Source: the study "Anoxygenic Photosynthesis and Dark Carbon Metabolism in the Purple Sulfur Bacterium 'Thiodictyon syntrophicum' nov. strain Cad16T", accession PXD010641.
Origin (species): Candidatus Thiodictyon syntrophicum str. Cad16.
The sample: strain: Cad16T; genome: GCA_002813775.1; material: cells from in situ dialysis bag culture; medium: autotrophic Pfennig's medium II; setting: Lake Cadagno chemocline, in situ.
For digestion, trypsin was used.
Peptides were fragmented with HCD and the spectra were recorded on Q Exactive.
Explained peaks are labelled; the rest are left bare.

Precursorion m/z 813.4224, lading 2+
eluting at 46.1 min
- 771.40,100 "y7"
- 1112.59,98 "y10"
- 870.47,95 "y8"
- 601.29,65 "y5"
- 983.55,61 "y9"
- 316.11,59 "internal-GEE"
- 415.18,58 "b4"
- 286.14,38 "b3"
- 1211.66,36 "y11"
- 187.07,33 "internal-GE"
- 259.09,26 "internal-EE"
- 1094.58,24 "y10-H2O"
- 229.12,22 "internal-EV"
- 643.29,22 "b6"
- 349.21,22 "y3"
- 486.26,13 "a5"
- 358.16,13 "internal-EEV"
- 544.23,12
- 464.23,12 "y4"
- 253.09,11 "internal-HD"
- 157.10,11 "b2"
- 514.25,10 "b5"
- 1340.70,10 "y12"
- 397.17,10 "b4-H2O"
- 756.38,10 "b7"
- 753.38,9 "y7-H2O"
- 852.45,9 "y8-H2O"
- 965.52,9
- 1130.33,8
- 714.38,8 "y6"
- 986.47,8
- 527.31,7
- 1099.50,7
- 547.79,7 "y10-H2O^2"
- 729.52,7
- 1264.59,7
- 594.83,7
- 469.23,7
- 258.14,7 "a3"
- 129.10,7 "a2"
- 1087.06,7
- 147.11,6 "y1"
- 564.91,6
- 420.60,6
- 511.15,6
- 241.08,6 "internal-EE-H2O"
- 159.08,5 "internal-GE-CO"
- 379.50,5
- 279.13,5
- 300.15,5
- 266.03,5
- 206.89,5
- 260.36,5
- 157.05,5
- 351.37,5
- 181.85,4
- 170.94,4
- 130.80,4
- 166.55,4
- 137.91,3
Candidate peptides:
* VGEEVEIVGIHDTTK 0.99
PTMs: none
Chemical formula: C70H116N18O26
Error: -0.3 ppm
Precursor neutral mass: 1624.830 Da
Order not fixed by the main ion series: V1-G2